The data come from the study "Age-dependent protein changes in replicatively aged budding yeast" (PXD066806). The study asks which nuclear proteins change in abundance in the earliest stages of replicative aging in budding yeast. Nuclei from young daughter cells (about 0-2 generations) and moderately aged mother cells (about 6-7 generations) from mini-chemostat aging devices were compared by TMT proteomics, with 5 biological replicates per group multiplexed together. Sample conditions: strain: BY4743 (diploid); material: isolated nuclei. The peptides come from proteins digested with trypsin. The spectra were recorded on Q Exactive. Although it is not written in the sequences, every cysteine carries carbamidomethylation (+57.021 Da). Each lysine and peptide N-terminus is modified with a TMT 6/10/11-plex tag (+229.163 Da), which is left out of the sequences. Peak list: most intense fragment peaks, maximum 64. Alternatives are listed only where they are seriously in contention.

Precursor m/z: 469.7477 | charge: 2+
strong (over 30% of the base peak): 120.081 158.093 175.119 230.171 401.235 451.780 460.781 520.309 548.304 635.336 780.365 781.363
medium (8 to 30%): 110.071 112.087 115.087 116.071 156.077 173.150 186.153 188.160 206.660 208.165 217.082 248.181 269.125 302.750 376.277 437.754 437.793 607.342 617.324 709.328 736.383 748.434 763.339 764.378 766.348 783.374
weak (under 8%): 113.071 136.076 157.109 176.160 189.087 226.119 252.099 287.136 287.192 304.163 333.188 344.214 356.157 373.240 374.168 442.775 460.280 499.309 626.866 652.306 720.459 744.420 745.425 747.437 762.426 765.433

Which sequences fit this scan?
GGGFSER (firm)

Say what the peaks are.
Imm-R-NH3 (112.087), Imm-F (120.081), y(1)-H2O (157.109), y(1)-NH3 (158.093), y(1) (175.119), intact tag (230.171), y(2)-NH3 (287.136), b(1) (287.192), y(2) (304.163), b(2) (344.214), a(3) (373.240), y(3)-NH3 (374.168), b(3) (401.235), a(4) (520.309), b(4) (548.304), a(5) (607.342), b(5)-H2O (617.324), b(5) (635.336), y(6) (652.306), a(6) (736.383), b(6) (764.378)

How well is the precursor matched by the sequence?
Calculated m/z: 469.7483; error: -1.3 ppm.

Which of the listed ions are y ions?
y1, y2 and y6.

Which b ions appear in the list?
b1, b2, b3, b4, b5 and b6.

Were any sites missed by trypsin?
No site was missed.